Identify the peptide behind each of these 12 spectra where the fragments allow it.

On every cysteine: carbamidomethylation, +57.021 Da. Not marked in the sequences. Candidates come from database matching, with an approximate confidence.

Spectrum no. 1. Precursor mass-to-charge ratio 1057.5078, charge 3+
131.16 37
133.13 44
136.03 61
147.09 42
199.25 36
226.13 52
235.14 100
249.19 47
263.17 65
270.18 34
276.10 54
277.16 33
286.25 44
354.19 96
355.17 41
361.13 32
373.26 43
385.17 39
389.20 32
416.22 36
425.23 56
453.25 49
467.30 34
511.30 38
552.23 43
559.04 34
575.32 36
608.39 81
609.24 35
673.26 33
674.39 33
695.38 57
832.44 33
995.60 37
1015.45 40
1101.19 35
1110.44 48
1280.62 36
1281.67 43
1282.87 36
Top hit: VYLCDIGIPQQVFQEVGIDYHSPFGCK picked at isotope +1
Confidence in the match: strong
Elemental formula: C144H213N35O42S2
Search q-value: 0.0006
Neutral mass: 3169.502 Da (M+1 peak)
Labelled peaks:
131.16 37 ?
133.13 44 ?
136.03 61 Imm-Y
147.09 42 y1
199.25 36 ?
226.13 52 ?
235.14 100 a2
249.19 47 ?
263.17 65 b2
270.18 34 ?
276.10 54 ?
277.16 33 ?
286.25 44 ?
354.19 96 ?
355.17 41 ?
361.13 32 ?
373.26 43 ?
385.17 39 ?
389.20 32 ?
416.22 36 ?
425.23 56 ?
453.25 49 ?
467.30 34 ?
511.30 38 y4
552.23 43 ?
559.04 34 ?
575.32 36 ?
608.39 81 y5
609.24 35 y5+i
673.26 33 ?
674.39 33 ?
695.38 57 y6
832.44 33 y7
995.60 37 y8
1015.45 40 ?
1101.19 35 ?
1110.44 48 y9
1280.62 36 y11
1281.67 43 b22^2
1282.87 36 ?

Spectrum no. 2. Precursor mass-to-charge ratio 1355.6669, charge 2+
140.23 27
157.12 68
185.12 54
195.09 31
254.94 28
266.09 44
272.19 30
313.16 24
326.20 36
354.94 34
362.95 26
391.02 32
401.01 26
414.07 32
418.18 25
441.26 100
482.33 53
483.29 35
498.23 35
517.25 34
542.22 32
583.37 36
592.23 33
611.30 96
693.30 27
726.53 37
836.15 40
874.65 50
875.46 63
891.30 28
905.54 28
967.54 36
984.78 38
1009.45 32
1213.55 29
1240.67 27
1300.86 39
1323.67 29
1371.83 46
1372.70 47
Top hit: SPVPLDDGIDEAEASNLLFDEPIPR picked at isotope +1
Confidence in the match: strong
Elemental formula: C119H185N29O43
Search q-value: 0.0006
Neutral mass: 2709.319 Da (M+1 peak)
Labelled peaks:
140.23 27 ?
157.12 68 a2
185.12 54 b2
195.09 31 ?
254.94 28 ?
266.09 44 b3-H2O
272.19 30 y2
313.16 24 ?
326.20 36 ?
354.94 34 ?
362.95 26 ?
391.02 32 ?
401.01 26 ?
414.07 32 ?
418.18 25 ?
441.26 100 ?
482.33 53 y4
483.29 35 ?
498.23 35 ?
517.25 34 ?
542.22 32 ?
583.37 36 ?
592.23 33 ?
611.30 96 y5
693.30 27 ?
726.53 37 y6
836.15 40 ?
874.65 50 ?
875.46 63 ?
891.30 28 ?
905.54 28 ?
967.54 36 ?
984.78 38 ?
1009.45 32 b10
1213.55 29 y10
1240.67 27 ?
1300.86 39 y11
1323.67 29 ?
1371.83 46 y12
1372.70 47 y12+i

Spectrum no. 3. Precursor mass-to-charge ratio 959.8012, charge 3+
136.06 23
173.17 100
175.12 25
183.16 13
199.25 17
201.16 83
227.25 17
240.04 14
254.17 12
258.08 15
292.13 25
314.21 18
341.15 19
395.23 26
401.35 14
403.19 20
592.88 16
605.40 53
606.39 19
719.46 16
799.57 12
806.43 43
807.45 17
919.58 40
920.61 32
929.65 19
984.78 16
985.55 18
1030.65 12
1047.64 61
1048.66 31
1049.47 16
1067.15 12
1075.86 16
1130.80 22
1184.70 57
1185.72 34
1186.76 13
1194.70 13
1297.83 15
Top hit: SLLSAQQYQ[Deamidated]EMEGNLHQLSNPLGYR
Confidence in the match: weak
Other contenders: SLLSAQQ[Deamidated]YQEMEGNLHQLSNPLGYR - very weak; SLLSAQ[Deamidated]QYQEMEGNLHQLSNPLGYR - very weak; SLLSAQQYQEMEGNLHQLSNPLGYR picked at isotope +1 - very weak
Neutral mass: 2876.382 Da
Labelled peaks, assuming the first:
136.06 23 Imm-Y
173.17 100 a2
175.12 25 y1
183.16 13 b2-H2O
199.25 17 ?
201.16 83 b2
227.25 17 ?
240.04 14 ?
254.17 12 ?
258.08 15 ?
292.13 25 ?
314.21 18 b3
341.15 19 ?
395.23 26 y3
401.35 14 b4
403.19 20 ?
592.88 16 y10^2
605.40 53 y5
606.39 19 y5+i
719.46 16 y6
799.57 12 y14^2
806.43 43 y7
807.45 17 y7+i
919.58 40 y8
920.61 32 ?
929.65 19 y16^2
984.78 16 ?
985.55 18 ?
1030.65 12 y9-NH3
1047.64 61 y9
1048.66 31 y9+i
1049.47 16 ?
1067.15 12 ?
1075.86 16 y18^2
1130.80 22 y19-H2O^2
1184.70 57 y10
1185.72 34 ?
1186.76 13 ?
1194.70 13 y20-H2O^2
1297.83 15 y11

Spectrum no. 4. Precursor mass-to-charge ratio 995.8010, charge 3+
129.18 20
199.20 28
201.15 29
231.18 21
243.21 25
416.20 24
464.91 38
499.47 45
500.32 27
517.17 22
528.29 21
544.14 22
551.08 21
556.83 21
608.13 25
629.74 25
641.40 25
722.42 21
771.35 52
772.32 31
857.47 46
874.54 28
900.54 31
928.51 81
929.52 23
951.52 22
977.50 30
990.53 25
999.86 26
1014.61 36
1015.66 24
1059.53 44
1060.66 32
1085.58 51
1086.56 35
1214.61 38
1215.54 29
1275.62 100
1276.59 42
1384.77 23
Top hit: LREELSEAMSEVEGLEANEGS[Phospho]KTLQR
Confidence in the match: strong
Other contenders: LREELSEAMSEVEGLEANEGSKT[Phospho]LQR - very weak
These differ only in where the modification sits.
Elemental formula: C119H202N35O50PS
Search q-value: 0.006
Neutral mass: 2984.381 Da
Labelled peaks, assuming the first:
129.18 20 ?
199.20 28 ?
201.15 29 ?
231.18 21 ?
243.21 25 ?
416.20 24 y3
464.91 38 b8^2
499.47 45 ?
500.32 27 ?
517.17 22 y4
528.29 21 b4
544.14 22 ?
551.08 21 ?
556.83 21 y9^2
608.13 25 y11-H3PO4^2 or y16-H2O^3
629.74 25 ?
641.40 25 b5
722.42 21 ?
771.35 52 y7-H3PO4
772.32 31 y7-H3PO4+i
857.47 46 b7
874.54 28 ?
900.54 31 y8-H3PO4
928.51 81 b8
929.52 23 b8+i
951.52 22 ?
977.50 30 ?
990.53 25 ?
999.86 26 ?
1014.61 36 y9-H3PO4
1015.66 24 y9-H3PO4+i
1059.53 44 b9
1060.66 32 b9+i
1085.58 51 y10-H3PO4
1086.56 35 y10-H3PO4+i
1214.61 38 y11-H3PO4
1215.54 29 y11-H3PO4+i
1275.62 100 b11
1276.59 42 b11+i
1384.77 23 y13-H3PO4

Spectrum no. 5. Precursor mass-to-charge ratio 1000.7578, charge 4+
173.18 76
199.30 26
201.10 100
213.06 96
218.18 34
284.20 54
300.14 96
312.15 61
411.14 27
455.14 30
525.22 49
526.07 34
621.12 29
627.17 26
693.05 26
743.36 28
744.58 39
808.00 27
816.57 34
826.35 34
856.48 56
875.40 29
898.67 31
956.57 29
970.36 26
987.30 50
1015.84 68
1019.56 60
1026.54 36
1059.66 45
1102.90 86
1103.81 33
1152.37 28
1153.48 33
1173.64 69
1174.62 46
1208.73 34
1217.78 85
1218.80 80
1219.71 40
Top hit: TVVMPIAN[Deamidated]EFAPDVVLVSSGFDAVEGHPTPLGGYNLSAK
Confidence in the match: very weak
Other contenders: TVVMPIANEFAPDVVLVSSGFDAVEGHPTPLGGYN[Deamidated]LSAK - very weak
These differ only in where the modification sits.
Neutral mass: 3999.002 Da
Labelled peaks, assuming the first:
173.18 76 a2
199.30 26 ?
201.10 100 b2
213.06 96 ?
218.18 34 y2
284.20 54 ?
300.14 96 b3
312.15 61 ?
411.14 27 ?
455.14 30 ?
525.22 49 ?
526.07 34 ?
621.12 29 ?
627.17 26 ?
693.05 26 ?
743.36 28 b14^2
744.58 39 ?
808.00 27 ?
816.57 34 ?
826.35 34 ?
856.48 56 ?
875.40 29 ?
898.67 31 ?
956.57 29 b9
970.36 26 ?
987.30 50 y19^2
1015.84 68 y20^2 or y30^3
1019.56 60 y10
1026.54 36 ?
1059.66 45 ?
1102.90 86 y22^2
1103.81 33 ?
1152.37 28 y23^2
1153.48 33 ?
1173.64 69 ?
1174.62 46 ?
1208.73 34 y24^2
1217.78 85 y12
1218.80 80 y12+i
1219.71 40 ?

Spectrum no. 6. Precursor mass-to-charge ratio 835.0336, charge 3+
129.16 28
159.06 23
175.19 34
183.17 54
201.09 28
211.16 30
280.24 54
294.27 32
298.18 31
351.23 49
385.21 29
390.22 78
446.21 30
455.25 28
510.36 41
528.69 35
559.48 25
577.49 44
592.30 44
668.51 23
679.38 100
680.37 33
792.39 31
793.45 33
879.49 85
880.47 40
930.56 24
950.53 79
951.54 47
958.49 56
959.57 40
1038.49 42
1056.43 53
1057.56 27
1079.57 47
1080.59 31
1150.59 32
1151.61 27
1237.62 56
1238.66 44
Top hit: RHS[Phospho]FMSTEPLSAEASLSSDSQR
Confidence in the match: moderate
Other contenders: RHSFMS[Phospho]TEPLSAEASLSSDSQR - very weak
These differ only in where the modification sits.
Neutral mass: 2502.079 Da
Labelled peaks, assuming the first:
129.16 28 a1
159.06 23 ?
175.19 34 y1
183.17 54 ?
201.09 28 ?
211.16 30 ?
280.24 54 ?
294.27 32 b2
298.18 31 ?
351.23 49 ?
385.21 29 ?
390.22 78 y3
446.21 30 b11-H2O^3 or b11-NH3^3
455.25 28 b7-H2O^2
510.36 41 b4-H3PO4
528.69 35 b8^2 or b9-H3PO4^2
559.48 25 ?
577.49 44 b9^2
592.30 44 y5
668.51 23 b11-H2O^2
679.38 100 y6
680.37 33 y6+i
792.39 31 y7
793.45 33 ?
879.49 85 y8
880.47 40 y8+i
930.56 24 ?
950.53 79 y9
951.54 47 y9+i
958.49 56 b8-H3PO4
959.57 40 b8-H3PO4+i
1038.49 42 b8-H2O
1056.43 53 b8
1057.56 27 ?
1079.57 47 y10
1080.59 31 y10+i
1150.59 32 y11
1151.61 27 y11+i
1237.62 56 y12
1238.66 44 y12+i

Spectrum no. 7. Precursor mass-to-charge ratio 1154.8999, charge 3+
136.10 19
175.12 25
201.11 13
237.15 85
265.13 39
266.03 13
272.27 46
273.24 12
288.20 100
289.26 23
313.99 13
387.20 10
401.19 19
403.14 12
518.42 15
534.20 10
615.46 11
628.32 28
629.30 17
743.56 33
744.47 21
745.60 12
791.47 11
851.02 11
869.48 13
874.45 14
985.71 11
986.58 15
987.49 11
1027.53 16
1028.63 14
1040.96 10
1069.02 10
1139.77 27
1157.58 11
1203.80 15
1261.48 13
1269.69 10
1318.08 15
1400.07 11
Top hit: TYLSAEYNLETSRHEGLDIIENAVDNLEPR picked at isotope +1
Confidence in the match: moderate
Other contenders: TYLSAEYN[Deamidated]LETSRHEGLDIIENAVDNLEPR - very weak
Neutral mass: 3461.678 Da (M+1 peak)
Labelled peaks, assuming the first:
136.10 19 Imm-Y
175.12 25 y1
201.11 13 y3^2
237.15 85 a2
265.13 39 b2
266.03 13 ?
272.27 46 y2
273.24 12 ?
288.20 100 ?
289.26 23 ?
313.99 13 ?
387.20 10 ?
401.19 19 y3
403.14 12 ?
518.42 15 ?
534.20 10 ?
615.46 11 ?
628.32 28 y5
629.30 17 ?
743.56 33 y6
744.47 21 ?
745.60 12 ?
791.47 11 ?
851.02 11 ?
869.48 13 ?
874.45 14 b23^3
985.71 11 ?
986.58 15 ?
987.49 11 ?
1027.53 16 y9
1028.63 14 ?
1040.96 10 b18^2
1069.02 10 ?
1139.77 27 y20^2
1157.58 11 ?
1203.80 15 ?
1261.48 13 ?
1269.69 10 y11
1318.08 15 y23^2
1400.07 11 ?

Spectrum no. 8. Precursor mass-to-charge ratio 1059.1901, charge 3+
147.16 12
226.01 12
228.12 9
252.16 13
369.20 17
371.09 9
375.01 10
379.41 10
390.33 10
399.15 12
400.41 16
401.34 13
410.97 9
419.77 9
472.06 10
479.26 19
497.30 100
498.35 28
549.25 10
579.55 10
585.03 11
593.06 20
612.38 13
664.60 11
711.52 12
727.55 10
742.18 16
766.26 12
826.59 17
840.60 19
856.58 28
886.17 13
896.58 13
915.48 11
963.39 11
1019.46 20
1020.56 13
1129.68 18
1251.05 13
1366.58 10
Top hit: ALIDMYSEGLADLNEM[Oxidation]FILYPFDPPGVK picked at isotope +1
Confidence in the match: weak
Other contenders: ALIDM[Oxidation]YSEGLADLNEMFILYPFDPPGVK picked at isotope +1 - very weak
These differ only in where the modification sits.
Neutral mass: 3174.548 Da (M+1 peak)
Labelled peaks, assuming the first:
147.16 12 y1
226.01 12 ?
228.12 9 y2-H2O
252.16 13 ?
369.20 17 ?
371.09 9 ?
375.01 10 ?
379.41 10 ?
390.33 10 ?
399.15 12 ?
400.41 16 y4
401.34 13 ?
410.97 9 ?
419.77 9 ?
472.06 10 ?
479.26 19 y5-H2O
497.30 100 y5
498.35 28 y5+i
549.25 10 ?
579.55 10 ?
585.03 11 ?
593.06 20 ?
612.38 13 y6
664.60 11 ?
711.52 12 ?
727.55 10 ?
742.18 16 ?
766.26 12 ?
826.59 17 ?
840.60 19 ?
856.58 28 y8
886.17 13 ?
896.58 13 ?
915.48 11 ?
963.39 11 ?
1019.46 20 y9
1020.56 13 y9+i
1129.68 18 ?
1251.05 13 ?
1366.58 10 ?

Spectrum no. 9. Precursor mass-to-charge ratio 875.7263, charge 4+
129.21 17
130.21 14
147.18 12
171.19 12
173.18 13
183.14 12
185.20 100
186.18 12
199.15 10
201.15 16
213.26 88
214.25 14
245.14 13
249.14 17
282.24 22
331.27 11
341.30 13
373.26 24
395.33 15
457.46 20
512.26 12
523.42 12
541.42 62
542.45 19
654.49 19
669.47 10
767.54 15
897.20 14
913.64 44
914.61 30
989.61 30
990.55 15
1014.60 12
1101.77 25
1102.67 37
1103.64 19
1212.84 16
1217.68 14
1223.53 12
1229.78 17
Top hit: IVVTGNNEDISFSRPADLDLIQSTPFKPLALK picked at isotope +1
Confidence in the match: strong
Elemental formula: C158H256N40O49
Neutral mass: 3498.876 Da (M+1 peak)
Labelled peaks:
129.21 17 y1-H2O
130.21 14 ?
147.18 12 y1
171.19 12 ?
173.18 13 ?
183.14 12 ?
185.20 100 a2
186.18 12 ?
199.15 10 ?
201.15 16 ?
213.26 88 b2
214.25 14 ?
245.14 13 ?
249.14 17 ?
282.24 22 ?
331.27 11 y3
341.30 13 ?
373.26 24 ?
395.33 15 b4-H2O
457.46 20 y8^2
512.26 12 ?
523.42 12 y5-H2O
541.42 62 y5
542.45 19 y5+i
654.49 19 ?
669.47 10 y6
767.54 15 ?
897.20 14 ?
913.64 44 y8
914.61 30 y8+i
989.61 30 ?
990.55 15 ?
1014.60 12 y9
1101.77 25 y10
1102.67 37 ?
1103.64 19 ?
1212.84 16 y11-NH3
1217.68 14 ?
1223.53 12 ?
1229.78 17 y11

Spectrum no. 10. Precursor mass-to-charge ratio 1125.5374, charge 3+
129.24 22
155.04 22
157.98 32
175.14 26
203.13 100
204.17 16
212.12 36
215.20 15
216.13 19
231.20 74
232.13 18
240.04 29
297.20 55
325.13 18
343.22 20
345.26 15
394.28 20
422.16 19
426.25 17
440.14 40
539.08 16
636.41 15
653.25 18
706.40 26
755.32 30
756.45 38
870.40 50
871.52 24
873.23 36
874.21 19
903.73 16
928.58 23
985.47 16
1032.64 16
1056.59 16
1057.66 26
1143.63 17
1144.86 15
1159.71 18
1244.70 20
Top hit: MVIPGGIDVNTYLQKPSQ[Deamidated]GMTSADDFFQGTR
Confidence in the match: very weak
Other contenders: MVIPGGIDVN[Deamidated]TYLQKPSQGMTSADDFFQGTR - very weak; MVIPGGIDVNTYLQKPSQGMTSADDFFQGTR picked at isotope +1 - very weak; MVIPGGIDVNTYLQ[Deamidated]KPSQGMTSADDFFQGTR - very weak
Neutral mass: 3373.590 Da
Labelled peaks, assuming the first:
129.24 22 ?
155.04 22 ?
157.98 32 ?
175.14 26 y1
203.13 100 a2
204.17 16 ?
212.12 36 ?
215.20 15 ?
216.13 19 ?
231.20 74 b2
232.13 18 ?
240.04 29 ?
297.20 55 ?
325.13 18 ?
343.22 20 ?
345.26 15 ?
394.28 20 ?
422.16 19 ?
426.25 17 ?
440.14 40 ?
539.08 16 ?
636.41 15 ?
653.25 18 ?
706.40 26 ?
755.32 30 y6
756.45 38 ?
870.40 50 y7
871.52 24 y7+i
873.23 36 y16^2
874.21 19 ?
903.73 16 ?
928.58 23 y17-H2O^2
985.47 16 y8
1032.64 16 ?
1056.59 16 y9
1057.66 26 ?
1143.63 17 y10
1144.86 15 ?
1159.71 18 ?
1244.70 20 y11

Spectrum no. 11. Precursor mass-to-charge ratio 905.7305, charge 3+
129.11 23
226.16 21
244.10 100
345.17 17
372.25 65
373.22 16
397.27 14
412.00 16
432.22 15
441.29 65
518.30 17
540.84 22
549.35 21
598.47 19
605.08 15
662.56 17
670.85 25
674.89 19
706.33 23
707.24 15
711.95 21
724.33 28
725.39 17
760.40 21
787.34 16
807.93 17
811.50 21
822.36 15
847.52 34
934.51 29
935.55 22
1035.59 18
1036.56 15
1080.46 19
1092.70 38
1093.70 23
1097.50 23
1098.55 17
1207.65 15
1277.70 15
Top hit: RSKS[Phospho]PADSGNDQDANGTSSSQLSTPK
Confidence in the match: strong
Elemental formula: C103H172N35O49P
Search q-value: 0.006
Neutral mass: 2714.170 Da
Labelled peaks:
129.11 23 a1 or y1-H2O
226.16 21 b2-H2O or y2-H2O
244.10 100 y2 or b2
345.17 17 y3
372.25 65 b3
373.22 16 b3+i
397.27 14 ?
412.00 16 b7^2
432.22 15 y4
441.29 65 b4-H3PO4
518.30 17 y10^2
540.84 22 b10^2
549.35 21 b11-H3PO4^2
598.47 19 b11^2
605.08 15 ?
662.56 17 b12^2
670.85 25 b13-H3PO4^2
674.89 19 ?
706.33 23 b14-H3PO4^2
707.24 15 ?
711.95 21 ?
724.33 28 b7-H3PO4 or b21^3
725.39 17 ?
760.40 21 y7
787.34 16 ?
807.93 17 ?
811.50 21 b8-H3PO4
822.36 15 b7
847.52 34 y8
934.51 29 y9
935.55 22 y9+i
1035.59 18 y10
1036.56 15 y10+i
1080.46 19 b10
1092.70 38 y11
1093.70 23 ?
1097.50 23 b11-H3PO4
1098.55 17 b11-H3PO4+i
1207.65 15 ?
1277.70 15 y13

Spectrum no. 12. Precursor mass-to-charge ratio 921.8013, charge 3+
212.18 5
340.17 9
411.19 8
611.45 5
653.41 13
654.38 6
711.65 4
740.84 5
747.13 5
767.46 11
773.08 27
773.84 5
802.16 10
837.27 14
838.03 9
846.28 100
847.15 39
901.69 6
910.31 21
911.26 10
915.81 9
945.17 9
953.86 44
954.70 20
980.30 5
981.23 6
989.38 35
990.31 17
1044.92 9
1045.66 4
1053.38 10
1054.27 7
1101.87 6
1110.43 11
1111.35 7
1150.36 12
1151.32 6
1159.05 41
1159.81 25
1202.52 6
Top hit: ASGGSSPNQASKPTASLSSHTRPPVQ[Deamidated]GR
Confidence in the match: weak
Other contenders: ASGGSSPNQ[Deamidated]ASKPTASLSSHTRPPVQGR - very weak; ASGGSSPNQASKPTASLSSHTRPPVQGR picked at isotope +1 - very weak
Neutral mass: 2762.382 Da
Labelled peaks, assuming the first:
212.18 5 ?
340.17 9 ?
411.19 8 ?
611.45 5 ?
653.41 13 ?
654.38 6 ?
711.65 4 ?
740.84 5 y21^3
747.13 5 ?
767.46 11 ?
773.08 27 y22^3
773.84 5 ?
802.16 10 y23^3 or b25^3
837.27 14 ?
838.03 9 ?
846.28 100 y16^2
847.15 39 ?
901.69 6 y17-H2O^2
910.31 21 y17^2
911.26 10 ?
915.81 9 precursor-H2O^3
945.17 9 y18-H2O^2
953.86 44 y18^2
954.70 20 ?
980.30 5 ?
981.23 6 ?
989.38 35 y19^2
990.31 17 ?
1044.92 9 ?
1045.66 4 ?
1053.38 10 y20^2
1054.27 7 ?
1101.87 6 ?
1110.43 11 y21^2
1111.35 7 ?
1150.36 12 y22-H2O^2
1151.32 6 ?
1159.05 41 y22^2
1159.81 25 ?
1202.52 6 ?

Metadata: The sample derives from Rattus norvegicus. enzyme=trypsin. Instrument of acquisition: Orbitrap Fusion. MS2 resolution: low (0.5 m/z tolerance).